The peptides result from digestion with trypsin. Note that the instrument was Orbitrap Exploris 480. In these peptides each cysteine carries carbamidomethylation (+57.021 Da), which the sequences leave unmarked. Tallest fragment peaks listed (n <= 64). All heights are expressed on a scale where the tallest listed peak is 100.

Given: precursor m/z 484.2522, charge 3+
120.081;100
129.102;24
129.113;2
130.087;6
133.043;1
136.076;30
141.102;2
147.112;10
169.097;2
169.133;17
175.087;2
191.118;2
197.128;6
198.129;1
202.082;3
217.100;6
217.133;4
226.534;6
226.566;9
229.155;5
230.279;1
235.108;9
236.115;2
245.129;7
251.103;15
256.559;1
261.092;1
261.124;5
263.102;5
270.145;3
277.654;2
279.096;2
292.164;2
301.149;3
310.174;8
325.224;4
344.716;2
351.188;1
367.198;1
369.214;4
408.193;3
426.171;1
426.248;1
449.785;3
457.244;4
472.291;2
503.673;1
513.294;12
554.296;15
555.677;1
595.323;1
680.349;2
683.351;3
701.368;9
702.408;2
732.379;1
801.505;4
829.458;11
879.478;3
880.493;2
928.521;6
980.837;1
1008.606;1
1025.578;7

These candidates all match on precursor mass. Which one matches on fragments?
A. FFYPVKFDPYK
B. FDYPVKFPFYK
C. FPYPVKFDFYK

B: FDYPVKFPFYK. Matching b and y ions: 2 for A, 13 for B and 6 for C.

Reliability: 99%
Peak assignments:
120.081 → F immonium
129.102 → y1-H2O
130.087 → y1-NH3
136.076 → Y immonium
147.112 → y1
169.133 → internal PV-CO
197.128 → internal PV
198.129 → internal PV iso1
217.133 → internal FP-CO
235.108 → a2
245.129 → internal FP
251.103 → internal DY-CO
261.124 → internal YP
263.102 → b2
277.654 → y4(2+)
279.096 → internal DY
292.164 → y2-H2O
310.174 → y2
325.224 → internal PVK
351.188 → y5(2+)
408.193 → internal PFY
426.171 → b3
457.244 → y3
472.291 → internal PVKF
513.294 → y8(2+)
554.296 → y4
701.368 → y5
732.379 → b6-H2O
829.458 → y6
928.521 → y7
1025.578 → y8